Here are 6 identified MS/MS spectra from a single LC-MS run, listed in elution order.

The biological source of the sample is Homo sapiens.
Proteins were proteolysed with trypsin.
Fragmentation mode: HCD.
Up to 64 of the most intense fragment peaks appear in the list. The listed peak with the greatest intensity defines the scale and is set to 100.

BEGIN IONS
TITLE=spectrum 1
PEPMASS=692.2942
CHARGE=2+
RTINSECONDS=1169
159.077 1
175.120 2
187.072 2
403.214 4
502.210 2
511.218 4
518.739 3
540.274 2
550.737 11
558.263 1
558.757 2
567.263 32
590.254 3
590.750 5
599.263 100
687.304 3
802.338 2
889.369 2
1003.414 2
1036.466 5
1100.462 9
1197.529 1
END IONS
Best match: GEPPNSDM(ox)HPMR
Probability correct: 0.99
Peaks accounted for:
- y10(2+), 599.263
- y10-CH4SO(2+), 567.263
- y9(2+), 550.737
- y9, 1100.462
- y9-CH4SO, 1036.466
- y10-NH3(2+), 590.750
- y3, 403.214
- int PPNSD, 511.218
- y9-CH4SO(2+), 518.739
- y10-H2O(2+), 590.254
- y5, 687.304
- y1, 175.120
- y8, 1003.414
- y7, 889.369
- y8(2+), 502.210
- b2, 187.072
- y6, 802.338
- y4, 540.274
- a2, 159.077
- y10, 1197.529

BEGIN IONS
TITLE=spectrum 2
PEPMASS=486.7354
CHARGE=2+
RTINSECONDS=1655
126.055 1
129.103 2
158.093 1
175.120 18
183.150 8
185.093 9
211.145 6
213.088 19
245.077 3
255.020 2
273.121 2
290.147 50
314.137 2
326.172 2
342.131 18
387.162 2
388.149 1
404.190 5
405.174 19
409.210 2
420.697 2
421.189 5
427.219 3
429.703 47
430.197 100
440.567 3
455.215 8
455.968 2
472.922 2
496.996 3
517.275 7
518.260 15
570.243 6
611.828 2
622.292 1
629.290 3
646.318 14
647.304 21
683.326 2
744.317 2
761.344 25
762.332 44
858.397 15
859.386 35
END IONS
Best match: IPDEIN(deam)DR
Probability correct: 0.99
Peaks accounted for:
- y7(2+), 430.197
- y2, 290.147
- y6, 762.332
- y7, 859.386
- y5, 647.304
- y3, 405.174
- int PD, 213.088
- int PDE, 342.131
- y1, 175.120
- y4, 518.260
- int PD-CO, 185.093
- b4, 455.215
- a2, 183.150
- b2, 211.145
- int PDEIN(deam), 570.243
- y7-H2O(2+), 421.189
- a4, 427.219
- int DE, 245.077
- y5-H2O, 629.290
- b6, 683.326
- b3, 326.172
- y6-H2O, 744.317
- y3-H2O, 387.162
- y2-NH3, 273.121
- y3-NH3, 388.149
- y1-NH3, 158.093

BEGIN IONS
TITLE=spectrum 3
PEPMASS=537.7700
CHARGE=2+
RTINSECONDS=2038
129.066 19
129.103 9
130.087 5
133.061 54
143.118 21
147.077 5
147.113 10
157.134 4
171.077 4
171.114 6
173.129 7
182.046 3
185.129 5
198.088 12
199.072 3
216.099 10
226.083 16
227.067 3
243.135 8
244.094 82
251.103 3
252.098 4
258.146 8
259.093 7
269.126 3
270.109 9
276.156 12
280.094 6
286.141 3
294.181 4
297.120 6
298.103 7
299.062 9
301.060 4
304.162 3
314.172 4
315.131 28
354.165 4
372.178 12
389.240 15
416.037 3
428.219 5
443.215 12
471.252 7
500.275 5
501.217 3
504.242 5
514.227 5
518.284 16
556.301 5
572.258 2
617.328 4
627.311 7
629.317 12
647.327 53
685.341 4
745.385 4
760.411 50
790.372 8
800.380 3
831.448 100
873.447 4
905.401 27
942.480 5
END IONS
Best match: N(deam)QAIEELEK
Probability correct: 0.85
Other candidates: NQ(deam)AIEELEK 0.15
Same sequence; the site is what is uncertain.
Peaks accounted for for the first candidate:
- y7, 831.448
- b2, 244.094
- y5, 647.327
- y6, 760.411
- b3, 315.131
- y4, 518.284
- b2-H2O, 226.083
- y3, 389.240
- int IEE, 372.178
- int AIEE, 443.215
- y5-H2O, 629.317
- y2, 276.156
- y1, 147.113
- a2, 216.099
- y1-H2O, 129.103
- y2-H2O, 258.146
- int IE, 243.135
- b3-NH3, 298.103
- y8-H2O(2+), 471.252
- int EE, 259.093
- b3-H2O, 297.120
- y8-NH3, 942.480
- int AI, 185.129
- y1-NH3, 130.087
- b4, 428.219
- y4-H2O, 500.275
- int IEE-H2O, 354.165
- int AIE, 314.172
- int AI-CO, 157.134
- int EELE, 501.217
- b2-NH3, 227.067

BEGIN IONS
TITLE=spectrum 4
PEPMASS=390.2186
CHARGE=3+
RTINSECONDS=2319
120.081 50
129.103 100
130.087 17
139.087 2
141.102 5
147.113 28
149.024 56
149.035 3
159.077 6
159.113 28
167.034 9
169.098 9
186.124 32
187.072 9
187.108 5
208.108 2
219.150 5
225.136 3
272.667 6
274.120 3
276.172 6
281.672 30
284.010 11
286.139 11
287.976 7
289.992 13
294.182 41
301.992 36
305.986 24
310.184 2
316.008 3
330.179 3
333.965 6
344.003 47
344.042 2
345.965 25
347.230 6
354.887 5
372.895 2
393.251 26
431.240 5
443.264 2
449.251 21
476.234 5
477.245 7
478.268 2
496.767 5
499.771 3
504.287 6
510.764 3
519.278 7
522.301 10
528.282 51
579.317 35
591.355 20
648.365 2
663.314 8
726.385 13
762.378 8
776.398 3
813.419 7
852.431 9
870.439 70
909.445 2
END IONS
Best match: IGKGSFGEVFK
Probability correct: 0.99
Peaks accounted for:
- y1-H2O, 129.103
- y8, 870.439
- y10(2+), 528.282
- F immonium, 120.081
- y2, 294.182
- y5, 579.317
- y1, 147.113
- y3, 393.251
- y1-NH3, 130.087
- y6, 726.385
- int GEV, 286.139
- y8-H2O, 852.431
- y10-H2O(2+), 519.278
- y7, 813.419
- y4-H2O, 504.287
- y2-H2O, 276.172
- b3-H2O(2+), 141.102
- int GKGS, 330.179
- y9(2+), 499.771
- b8, 776.398
- b5, 443.264

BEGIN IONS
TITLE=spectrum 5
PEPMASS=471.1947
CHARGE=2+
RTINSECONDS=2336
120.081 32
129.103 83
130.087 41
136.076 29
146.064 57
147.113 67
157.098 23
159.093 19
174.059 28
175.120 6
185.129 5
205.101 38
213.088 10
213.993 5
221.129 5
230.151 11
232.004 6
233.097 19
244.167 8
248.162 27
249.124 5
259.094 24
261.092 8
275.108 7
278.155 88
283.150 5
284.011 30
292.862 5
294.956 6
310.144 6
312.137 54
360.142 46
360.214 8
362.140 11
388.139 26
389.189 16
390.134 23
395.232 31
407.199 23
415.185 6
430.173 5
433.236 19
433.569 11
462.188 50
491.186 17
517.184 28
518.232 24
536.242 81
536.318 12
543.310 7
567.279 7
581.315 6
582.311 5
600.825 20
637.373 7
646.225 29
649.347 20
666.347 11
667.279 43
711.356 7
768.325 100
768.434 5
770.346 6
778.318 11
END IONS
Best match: (ac)-MTMEEMK
Probability correct: 0.99
Peaks accounted for:
- y6, 768.325
- y2, 278.155
- y1-H2O, 129.103
- y4, 536.242
- y1, 147.113
- a1, 146.064
- parent-H2O(2+), 462.188
- y5, 667.279
- y1-NH3, 130.087
- int TM-CO, 205.101
- b5-H2O, 646.225
- b4-H2O, 517.184
- b1, 174.059
- b3-H2O, 388.139
- int EE, 259.094
- y4-H2O, 518.232
- y3, 407.199
- int MEE, 390.134
- int TM, 233.097
- int TMEE, 491.186
- y3-H2O, 389.189
- int TME, 362.140
- int ME, 261.092
- b2, 275.108

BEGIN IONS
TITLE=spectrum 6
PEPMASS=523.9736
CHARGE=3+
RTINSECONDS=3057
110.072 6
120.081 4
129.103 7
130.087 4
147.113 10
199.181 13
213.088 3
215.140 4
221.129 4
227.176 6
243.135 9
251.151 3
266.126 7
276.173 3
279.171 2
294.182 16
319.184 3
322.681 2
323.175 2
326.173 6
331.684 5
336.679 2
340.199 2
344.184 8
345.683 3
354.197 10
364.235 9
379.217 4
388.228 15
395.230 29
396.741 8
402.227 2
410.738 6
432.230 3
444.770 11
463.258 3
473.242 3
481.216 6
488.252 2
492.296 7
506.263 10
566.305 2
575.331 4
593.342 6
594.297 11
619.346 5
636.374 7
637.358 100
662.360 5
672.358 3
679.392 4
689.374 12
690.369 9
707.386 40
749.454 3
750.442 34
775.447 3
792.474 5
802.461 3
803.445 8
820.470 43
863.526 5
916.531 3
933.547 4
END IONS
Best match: LIHQTNLILQ(deam)TFK
Probability correct: 0.99
Peaks accounted for:
- y5, 637.358
- b7, 820.470
- b6, 707.386
- y6, 750.442
- y3, 395.230
- y2, 294.182
- a2, 199.181
- b6-H2O, 689.374
- b6(2+), 354.197
- y4-H2O, 506.263
- y1, 147.113
- int LQ(deam), 243.135
- b3, 364.235
- int LQ(deam)T, 344.184
- b7-NH3, 803.445
- y1-H2O, 129.103
- int HQ, 266.126
- b4, 492.296
- b7(2+), 410.738
- int LQ(deam)T-H2O, 326.173
- b5, 593.342
- b2, 227.176
- H immonium, 110.072
- int HQTN, 481.216
- a7, 792.474
- y7, 863.526
- y5-H2O, 619.346
- y1-NH3, 130.087
- b5-H2O, 575.331
- b8, 933.547
- a6, 679.392
- F immonium, 120.081
- int LQ(deam)-CO, 215.140
- b6-NH3(2+), 345.683
- b7-H2O, 802.461
- y5(2+), 319.184
- int IH, 251.151
- y2-H2O, 276.173
- b8-NH3, 916.531
- b7-NH3(2+), 402.227